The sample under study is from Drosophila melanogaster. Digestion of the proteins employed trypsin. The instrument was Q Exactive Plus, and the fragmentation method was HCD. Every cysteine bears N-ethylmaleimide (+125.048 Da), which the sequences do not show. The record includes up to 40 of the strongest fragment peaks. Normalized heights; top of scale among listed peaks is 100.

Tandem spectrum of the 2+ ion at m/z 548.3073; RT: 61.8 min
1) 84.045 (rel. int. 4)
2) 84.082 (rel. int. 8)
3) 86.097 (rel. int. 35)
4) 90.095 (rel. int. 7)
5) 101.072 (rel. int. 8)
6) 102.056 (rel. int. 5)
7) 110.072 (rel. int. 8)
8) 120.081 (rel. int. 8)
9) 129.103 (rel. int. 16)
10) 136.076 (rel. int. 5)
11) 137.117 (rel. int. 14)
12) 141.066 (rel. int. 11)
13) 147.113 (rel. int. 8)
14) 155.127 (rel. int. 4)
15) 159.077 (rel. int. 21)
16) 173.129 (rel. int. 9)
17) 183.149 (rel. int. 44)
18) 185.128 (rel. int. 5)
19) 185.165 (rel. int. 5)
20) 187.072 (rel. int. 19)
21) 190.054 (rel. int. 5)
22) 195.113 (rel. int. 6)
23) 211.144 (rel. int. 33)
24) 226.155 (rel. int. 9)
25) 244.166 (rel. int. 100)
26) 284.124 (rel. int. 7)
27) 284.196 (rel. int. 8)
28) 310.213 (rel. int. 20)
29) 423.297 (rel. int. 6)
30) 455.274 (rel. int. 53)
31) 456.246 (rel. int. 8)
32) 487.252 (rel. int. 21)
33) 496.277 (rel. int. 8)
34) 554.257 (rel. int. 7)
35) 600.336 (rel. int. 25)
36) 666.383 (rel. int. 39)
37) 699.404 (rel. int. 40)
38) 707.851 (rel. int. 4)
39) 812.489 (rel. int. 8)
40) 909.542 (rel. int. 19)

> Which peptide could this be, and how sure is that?
GQ(deam)PIVLGADPK
Probability correct: 98%

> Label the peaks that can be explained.
y1 +K at 147.113, y2 +P at 244.166, y5 +GAD at 487.252, y6 +L at 600.336, y7 +V at 699.404, y8 +I at 812.489, y9 +P at 909.542, y9^2 at 455.274, b2 +GQ(deam) at 187.072, b3 +P at 284.124, b5 +IV at 496.277, b7 +LG at 666.383, y1-H2O at 129.103, y2-H2O at 226.155, a2 at 159.077, PI-CO internal at 183.149, PI internal at 211.144, PIV internal at 310.213, PIVL internal at 423.297, immonium K-NH3 at 84.082, immonium L/I at 86.097

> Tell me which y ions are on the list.
y1, y2, y5, y6, y7, y8 and y9.

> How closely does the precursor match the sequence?
The computed m/z is 548.3059; the error is therefore +2.6 ppm.

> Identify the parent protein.
Actin-interacting protein 1 (flr, Q9VU68), residues 24 to 34; number of other genes with the same peptide: 1.